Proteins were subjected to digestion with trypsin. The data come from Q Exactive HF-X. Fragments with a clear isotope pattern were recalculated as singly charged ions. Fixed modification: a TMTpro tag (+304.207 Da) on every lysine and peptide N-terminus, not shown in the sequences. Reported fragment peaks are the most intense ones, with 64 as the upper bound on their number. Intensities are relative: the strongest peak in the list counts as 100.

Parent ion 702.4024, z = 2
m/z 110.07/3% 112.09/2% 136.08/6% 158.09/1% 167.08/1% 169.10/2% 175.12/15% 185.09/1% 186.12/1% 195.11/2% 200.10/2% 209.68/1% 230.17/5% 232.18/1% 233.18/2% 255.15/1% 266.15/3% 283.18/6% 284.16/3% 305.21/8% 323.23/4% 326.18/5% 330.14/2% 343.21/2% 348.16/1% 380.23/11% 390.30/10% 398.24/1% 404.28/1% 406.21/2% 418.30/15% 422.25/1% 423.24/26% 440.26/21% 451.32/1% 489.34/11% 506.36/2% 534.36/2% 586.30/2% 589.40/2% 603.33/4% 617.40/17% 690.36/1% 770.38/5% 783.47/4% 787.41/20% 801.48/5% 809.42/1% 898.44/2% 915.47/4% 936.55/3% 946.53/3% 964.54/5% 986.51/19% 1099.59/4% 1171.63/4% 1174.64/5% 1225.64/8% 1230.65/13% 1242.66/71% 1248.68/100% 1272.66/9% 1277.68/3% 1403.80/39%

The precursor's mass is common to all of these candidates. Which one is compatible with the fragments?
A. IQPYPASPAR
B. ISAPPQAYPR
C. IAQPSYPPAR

C
Matched b and y ion counts: 4 for A, 3 for B and 13 for C.

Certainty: high
Fragment ions:
112.09: imm(R-NH3)
136.08: imm(Y)
158.09: y1-NH3
175.12: y1
266.15: int(PPA)
305.21: intact tag
326.18: y3-NH3
330.14: int(PSY-H2O)
343.21: y3
348.16: int(PSY)
390.30: a1
418.30: b1
422.25: y4-H2O
423.24: y4-NH3
440.26: y4
489.34: b2
586.30: y5-NH3
589.40: a3
603.33: y5
617.40: b3
690.36: y6
770.38: y7-NH3
783.47: b5-H2O
787.41: y7
801.48: b5
898.44: y8-NH3
915.47: y8
936.55: a6
946.53: b6-H2O
964.54: b6
986.51: y9
1403.80: parent